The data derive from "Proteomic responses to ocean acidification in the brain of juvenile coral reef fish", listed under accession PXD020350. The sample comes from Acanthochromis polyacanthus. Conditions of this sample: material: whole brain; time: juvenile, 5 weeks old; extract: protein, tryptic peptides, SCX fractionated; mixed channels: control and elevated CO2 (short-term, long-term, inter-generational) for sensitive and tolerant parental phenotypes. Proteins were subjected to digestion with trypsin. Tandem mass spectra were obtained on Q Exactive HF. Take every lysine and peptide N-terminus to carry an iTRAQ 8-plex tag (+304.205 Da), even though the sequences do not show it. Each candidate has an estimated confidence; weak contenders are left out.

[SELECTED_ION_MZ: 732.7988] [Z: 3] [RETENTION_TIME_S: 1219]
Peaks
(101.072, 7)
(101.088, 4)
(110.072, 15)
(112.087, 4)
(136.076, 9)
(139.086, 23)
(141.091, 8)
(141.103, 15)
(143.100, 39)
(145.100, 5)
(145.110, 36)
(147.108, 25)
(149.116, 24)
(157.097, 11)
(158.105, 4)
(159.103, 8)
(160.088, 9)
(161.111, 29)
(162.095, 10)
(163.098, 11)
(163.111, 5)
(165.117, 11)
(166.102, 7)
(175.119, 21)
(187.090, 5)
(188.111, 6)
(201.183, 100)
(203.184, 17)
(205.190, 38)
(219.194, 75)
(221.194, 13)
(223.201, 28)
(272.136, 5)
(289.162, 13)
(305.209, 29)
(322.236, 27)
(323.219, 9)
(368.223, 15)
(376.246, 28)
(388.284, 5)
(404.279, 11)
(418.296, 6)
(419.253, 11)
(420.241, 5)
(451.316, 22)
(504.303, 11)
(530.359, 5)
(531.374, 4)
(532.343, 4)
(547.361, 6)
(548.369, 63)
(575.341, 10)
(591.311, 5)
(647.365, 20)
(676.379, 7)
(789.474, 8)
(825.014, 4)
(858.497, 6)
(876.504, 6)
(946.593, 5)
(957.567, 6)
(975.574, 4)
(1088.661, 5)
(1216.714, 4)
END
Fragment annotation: {"y2": 548.37, "whole tag": 305.21, "b1": 376.25, "y1": 451.32, "b2": 504.30, "b3": 575.34, "b5": 789.47, "immonium Q": 101.07, "b6-18": 858.50, "b6": 876.50, "b7-18": 957.57, "b8": 1088.66, "y2-18": 530.36, "b7": 975.57, "b9": 1216.71, "b10^2": 825.01}
Candidate: AQATISVLQKPK (99%)
Mods: only the fixed ones | Precursor mass error: -1.1 ppm | Source protein: Neuroplastin (A0A3Q1EPQ9) | Location: 134-145 | Residues the ladder does not order: T4-I5